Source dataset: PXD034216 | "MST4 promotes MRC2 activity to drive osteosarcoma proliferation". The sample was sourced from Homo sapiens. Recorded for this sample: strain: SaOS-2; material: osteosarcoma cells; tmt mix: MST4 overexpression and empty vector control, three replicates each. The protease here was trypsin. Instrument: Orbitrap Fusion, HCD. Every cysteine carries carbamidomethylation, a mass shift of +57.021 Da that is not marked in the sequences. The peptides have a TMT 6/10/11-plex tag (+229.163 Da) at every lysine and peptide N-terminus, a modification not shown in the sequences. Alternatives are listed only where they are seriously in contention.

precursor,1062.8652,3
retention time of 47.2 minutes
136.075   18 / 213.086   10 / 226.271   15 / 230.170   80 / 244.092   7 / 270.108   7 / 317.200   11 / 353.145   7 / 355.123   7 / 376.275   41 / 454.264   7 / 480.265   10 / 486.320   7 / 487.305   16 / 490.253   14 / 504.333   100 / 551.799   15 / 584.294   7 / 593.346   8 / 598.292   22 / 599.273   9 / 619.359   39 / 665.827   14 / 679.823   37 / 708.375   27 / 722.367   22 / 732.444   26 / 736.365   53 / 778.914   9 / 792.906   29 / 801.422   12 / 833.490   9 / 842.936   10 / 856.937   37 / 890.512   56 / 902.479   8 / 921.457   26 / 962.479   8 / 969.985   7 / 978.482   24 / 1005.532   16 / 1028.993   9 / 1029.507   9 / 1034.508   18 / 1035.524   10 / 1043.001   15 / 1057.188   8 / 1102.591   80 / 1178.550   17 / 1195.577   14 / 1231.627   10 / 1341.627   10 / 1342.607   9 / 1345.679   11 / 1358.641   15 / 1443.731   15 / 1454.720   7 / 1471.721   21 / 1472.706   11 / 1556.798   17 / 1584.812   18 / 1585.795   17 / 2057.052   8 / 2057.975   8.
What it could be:
  SYIDRDSEYLLQENEPDGTLDQK, high
Calculated mass: 3185.5770 Da
Precursor mass error: -1.0 ppm
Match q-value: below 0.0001
Species: Homo sapiens
Measured neutral mass: 3185.574 Da
Residues the ladder does not order: R5-D6, S7-E8
Assignments: Imm-Y at 136.08 | int. PD at 213.09 | intact tag at 230.17 | int. EN at 244.09 | int. PDG at 270.11 | b1 at 317.20 | y1 at 376.28 | b2 at 480.27 | y2-H2O at 486.32 | y2-NH3 at 487.31 | b6++ at 490.25 | y2 at 504.33 | y8++ at 551.80 | b3 at 593.35 | b8++ at 598.29 | y3 at 619.36 | b9++ at 679.82 | b4 at 708.38 | y4 at 732.44 | b10++ at 736.37 | b11++ at 792.91 | y5 at 833.49 | b12++ at 856.94 | y6 at 890.51 | b13++ at 921.46 | b6-NH3 at 962.48 | b14++ at 978.48 | y7 at 1005.53 | b15++ at 1043.00 | p-NH3+++ at 1057.19 | y8 at 1102.59 | b8-NH3 at 1178.55 | b8 at 1195.58 | y9 at 1231.63 | y10 at 1345.68 | b9 at 1358.64 | a10 at 1443.73 | b10 at 1471.72 | b11 at 1584.81